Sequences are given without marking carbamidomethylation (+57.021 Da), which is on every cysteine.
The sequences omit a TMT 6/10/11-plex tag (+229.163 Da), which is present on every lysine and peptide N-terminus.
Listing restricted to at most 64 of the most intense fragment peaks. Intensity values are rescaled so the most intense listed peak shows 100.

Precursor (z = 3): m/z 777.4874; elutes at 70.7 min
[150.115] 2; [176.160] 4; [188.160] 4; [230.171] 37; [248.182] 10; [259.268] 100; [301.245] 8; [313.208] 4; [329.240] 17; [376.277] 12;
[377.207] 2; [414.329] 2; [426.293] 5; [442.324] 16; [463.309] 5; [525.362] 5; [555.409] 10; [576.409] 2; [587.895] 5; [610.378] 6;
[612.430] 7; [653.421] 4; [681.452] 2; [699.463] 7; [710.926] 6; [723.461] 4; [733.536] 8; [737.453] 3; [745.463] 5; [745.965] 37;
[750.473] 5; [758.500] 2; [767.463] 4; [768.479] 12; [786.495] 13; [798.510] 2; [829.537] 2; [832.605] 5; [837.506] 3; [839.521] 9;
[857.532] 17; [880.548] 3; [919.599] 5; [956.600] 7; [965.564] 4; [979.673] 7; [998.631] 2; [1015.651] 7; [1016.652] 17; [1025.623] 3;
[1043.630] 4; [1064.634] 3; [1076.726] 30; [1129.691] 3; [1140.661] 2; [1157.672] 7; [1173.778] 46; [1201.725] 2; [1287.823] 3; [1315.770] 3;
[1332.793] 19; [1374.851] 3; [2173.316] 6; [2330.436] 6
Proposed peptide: VILGSSAVSNPPFVKK (very strong, 99%)
PTMs: only the fixed ones
Calculated monoisotopic mass: 2329.4342 Da
Precursor mass error: +2.7 ppm
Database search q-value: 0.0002
Protein's organism: Bacillus subtilis
Observed mass: 2329.440 Da
Residues the ladder does not order: none
Fragment ions:
tag ion	230.171
a1	301.245
b1	329.240
y1	376.277
a2	414.329
b2	442.324
b3	555.409
b4	612.430
b5-H2O	681.452
b5	699.463
y2	733.536
a6	758.500
b6-H2O	768.479
b6	786.495
int. PPFVK	798.510
a7	829.537
y3	832.605
b7-H2O	839.521
b7	857.532
b8	956.600
y4	979.673
b9-H2O	1025.623
b9	1043.630
y5	1076.726
b10	1157.672
y6	1173.778
y7	1287.823
y8	1374.851
p	2330.436
Probable co-eluting peptide: M[Oxidation]LVQNIFSK, 2+, precursor 777.46. Ions: y2 463.309, y3 610.378, y4 723.461, y5 837.506, y6 965.564, y7 1064.634

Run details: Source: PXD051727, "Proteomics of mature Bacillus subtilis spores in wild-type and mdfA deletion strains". The specimen is from Bacillus subtilis PY79. The peptides come from proteins digested with trypsin. These spectra were measured on Orbitrap Fusion.